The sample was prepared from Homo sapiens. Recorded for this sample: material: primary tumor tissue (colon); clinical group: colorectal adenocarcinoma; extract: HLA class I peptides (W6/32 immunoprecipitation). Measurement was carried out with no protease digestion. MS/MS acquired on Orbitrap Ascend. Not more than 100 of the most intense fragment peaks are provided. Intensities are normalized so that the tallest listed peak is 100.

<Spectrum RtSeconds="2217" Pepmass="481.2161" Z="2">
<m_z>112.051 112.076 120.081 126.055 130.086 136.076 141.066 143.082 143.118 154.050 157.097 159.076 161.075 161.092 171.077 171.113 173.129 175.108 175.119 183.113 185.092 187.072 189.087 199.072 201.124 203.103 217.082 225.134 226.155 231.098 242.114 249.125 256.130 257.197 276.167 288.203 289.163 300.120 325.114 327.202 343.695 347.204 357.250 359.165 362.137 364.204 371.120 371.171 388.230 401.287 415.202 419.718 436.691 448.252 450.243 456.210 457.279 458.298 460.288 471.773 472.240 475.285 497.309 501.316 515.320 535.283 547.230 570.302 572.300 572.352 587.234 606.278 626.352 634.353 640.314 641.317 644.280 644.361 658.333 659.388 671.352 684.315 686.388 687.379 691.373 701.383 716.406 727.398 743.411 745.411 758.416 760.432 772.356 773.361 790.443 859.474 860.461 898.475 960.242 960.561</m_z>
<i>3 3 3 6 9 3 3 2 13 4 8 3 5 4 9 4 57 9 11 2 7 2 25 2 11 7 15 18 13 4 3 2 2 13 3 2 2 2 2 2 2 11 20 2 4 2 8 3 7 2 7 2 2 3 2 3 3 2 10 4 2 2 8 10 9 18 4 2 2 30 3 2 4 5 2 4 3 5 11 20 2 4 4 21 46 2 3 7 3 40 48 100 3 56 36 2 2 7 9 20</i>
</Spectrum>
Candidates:
#1 GMDSRPPMA, 90%
PTMs: none
Formula: C38H64N12O13S2
Precursor mass error: +2.0 ppm
Share of listed intensity explained: 9%
Cleavages seen: 6 of 8
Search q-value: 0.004
Protein match: Dual specificity mitogen-activated protein kinase kinase 1 (MAP2K1, Q02750)
Protein positions: 301-309
Organism: Homo sapiens
Precursor neutral mass: 960.418 Da
Residues whose order the peaks leave open: G1-M2, S4-R5
Fragment assignments: y4 = 415.202; y6 = 658.333; y7 = 773.361; b5 = 547.230; b6 = 644.280; b7++ = 371.171; b8++ = 436.691; a2 = 161.075
Probably co-isolated: TTADGNILR, 2+, precursor 480.76. Ions: y1 = 175.119; b2 = 203.103; y2 = 288.203; y3 = 401.287; y5 = 572.352; y6 = 687.379; y7 = 758.416